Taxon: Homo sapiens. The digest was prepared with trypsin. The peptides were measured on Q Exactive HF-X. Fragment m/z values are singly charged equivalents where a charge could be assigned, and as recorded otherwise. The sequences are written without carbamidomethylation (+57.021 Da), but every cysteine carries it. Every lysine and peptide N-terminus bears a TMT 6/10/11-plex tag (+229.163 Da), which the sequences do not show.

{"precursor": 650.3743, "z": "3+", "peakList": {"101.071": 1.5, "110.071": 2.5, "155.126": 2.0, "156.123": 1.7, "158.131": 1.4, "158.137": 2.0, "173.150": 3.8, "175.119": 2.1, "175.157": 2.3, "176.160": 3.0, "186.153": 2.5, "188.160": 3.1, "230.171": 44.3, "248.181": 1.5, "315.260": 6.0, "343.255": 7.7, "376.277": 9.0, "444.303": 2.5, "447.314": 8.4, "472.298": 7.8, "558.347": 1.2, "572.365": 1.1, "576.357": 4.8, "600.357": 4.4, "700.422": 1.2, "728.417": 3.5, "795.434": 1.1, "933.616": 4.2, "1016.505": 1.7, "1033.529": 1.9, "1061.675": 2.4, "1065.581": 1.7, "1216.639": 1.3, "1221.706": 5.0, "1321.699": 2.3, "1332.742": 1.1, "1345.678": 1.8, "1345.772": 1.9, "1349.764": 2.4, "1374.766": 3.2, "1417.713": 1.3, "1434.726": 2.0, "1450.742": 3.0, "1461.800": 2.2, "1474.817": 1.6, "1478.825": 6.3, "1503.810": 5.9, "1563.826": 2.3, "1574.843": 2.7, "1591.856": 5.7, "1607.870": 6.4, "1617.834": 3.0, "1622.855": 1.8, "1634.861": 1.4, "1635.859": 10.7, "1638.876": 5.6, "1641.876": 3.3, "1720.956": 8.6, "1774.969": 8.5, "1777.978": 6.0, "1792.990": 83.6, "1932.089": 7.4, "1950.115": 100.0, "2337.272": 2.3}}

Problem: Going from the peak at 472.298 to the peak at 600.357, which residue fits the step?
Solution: Subtraction gives 128.059, which matches the residue mass of glutamine (Q) (128.059).

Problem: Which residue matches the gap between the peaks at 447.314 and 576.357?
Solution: The spacing comes out at 129.043. That corresponds to glutamate (E), residue mass 129.043.

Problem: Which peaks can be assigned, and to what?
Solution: y1 +K = 376.277, y2 +A = 447.314, y3 +E = 576.357, y4 +K = 933.616, y5 +Q = 1061.675, y6 +C = 1221.706, y7 +Q = 1349.764, b1 +L = 343.255, b2 +E = 472.298, b3 +Q = 600.357, b4 +Q = 728.417, b6 +CQ = 1016.505, y3-H2O = 558.347, y7-NH3 = 1332.742, a1 = 315.260, a2 = 444.303, a3 = 572.365, a4 = 700.422, imm. Q = 101.071, tag ion = 230.171

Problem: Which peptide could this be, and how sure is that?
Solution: LEQQCQKEAK
Est. probability: 99%

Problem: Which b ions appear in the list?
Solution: b1, b2, b3, b4 and b6.

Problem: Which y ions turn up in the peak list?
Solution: y1, y2, y3, y4, y5, y6 and y7.